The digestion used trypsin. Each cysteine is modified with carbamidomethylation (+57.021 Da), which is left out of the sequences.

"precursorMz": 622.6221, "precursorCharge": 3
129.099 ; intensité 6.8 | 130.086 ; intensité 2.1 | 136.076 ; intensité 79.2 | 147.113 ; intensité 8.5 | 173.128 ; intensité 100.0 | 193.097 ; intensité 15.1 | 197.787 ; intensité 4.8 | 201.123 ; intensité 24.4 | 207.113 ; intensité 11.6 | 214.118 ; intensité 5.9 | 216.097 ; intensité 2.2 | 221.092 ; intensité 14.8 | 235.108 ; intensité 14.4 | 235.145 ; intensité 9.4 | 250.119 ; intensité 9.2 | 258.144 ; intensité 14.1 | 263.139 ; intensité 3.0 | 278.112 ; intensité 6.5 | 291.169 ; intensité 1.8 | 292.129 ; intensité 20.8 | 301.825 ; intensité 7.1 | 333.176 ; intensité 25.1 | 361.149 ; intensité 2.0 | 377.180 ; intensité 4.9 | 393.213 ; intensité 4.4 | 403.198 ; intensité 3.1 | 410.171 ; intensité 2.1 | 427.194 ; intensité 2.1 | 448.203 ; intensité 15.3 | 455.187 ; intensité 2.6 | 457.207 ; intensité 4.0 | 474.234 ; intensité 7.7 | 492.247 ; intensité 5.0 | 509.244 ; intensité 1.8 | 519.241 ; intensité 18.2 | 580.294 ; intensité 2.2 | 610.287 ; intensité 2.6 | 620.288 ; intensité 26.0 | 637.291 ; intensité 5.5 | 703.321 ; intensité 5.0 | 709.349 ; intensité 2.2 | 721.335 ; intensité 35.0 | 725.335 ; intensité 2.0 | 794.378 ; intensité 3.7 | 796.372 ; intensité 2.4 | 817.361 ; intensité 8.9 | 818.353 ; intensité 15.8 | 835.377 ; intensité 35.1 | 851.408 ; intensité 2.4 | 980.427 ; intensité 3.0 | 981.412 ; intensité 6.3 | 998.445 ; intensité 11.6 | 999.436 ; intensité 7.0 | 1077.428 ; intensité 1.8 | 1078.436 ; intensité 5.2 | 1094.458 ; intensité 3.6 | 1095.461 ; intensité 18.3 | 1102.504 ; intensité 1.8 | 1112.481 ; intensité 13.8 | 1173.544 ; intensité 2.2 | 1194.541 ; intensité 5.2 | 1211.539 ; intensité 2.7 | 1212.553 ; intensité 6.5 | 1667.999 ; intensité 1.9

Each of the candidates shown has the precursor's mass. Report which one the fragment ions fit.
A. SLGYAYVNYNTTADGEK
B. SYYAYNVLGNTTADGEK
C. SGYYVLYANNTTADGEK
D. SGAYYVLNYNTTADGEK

It is A, SLGYAYVNYNTTADGEK.

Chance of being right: 99%
Explained peaks:
* 130.086 = y1-17
* 136.076 = Imm-Y
* 147.113 = y1
* 173.128 = a2
* 193.097 = int. GY-28
* 201.123 = b2
* 207.113 = int. YA-28
* 214.118 = int. VN
* 216.097 = int. NT
* 221.092 = int. GY
* 235.108 = int. YA
* 235.145 = int. YV-28
* 250.119 = int. NY-28
* 258.144 = b3
* 263.139 = int. YV
* 278.112 = int. NY
* 292.129 = int. GYA
* 333.176 = y3
* 377.180 = int. YVN
* 403.198 = b4-18
* 448.203 = y4
* 474.234 = b5-18
* 492.247 = b5
* 519.241 = y5
* 620.288 = y6
* 637.291 = b6-18
* 703.321 = y7-18
* 721.335 = y7
* 817.361 = y8-18
* 818.353 = y8-17
* 835.377 = y8
* 980.427 = y9-18
* 981.412 = y9-17
* 998.445 = y9
* 1095.461 = y10-17
* 1112.481 = y10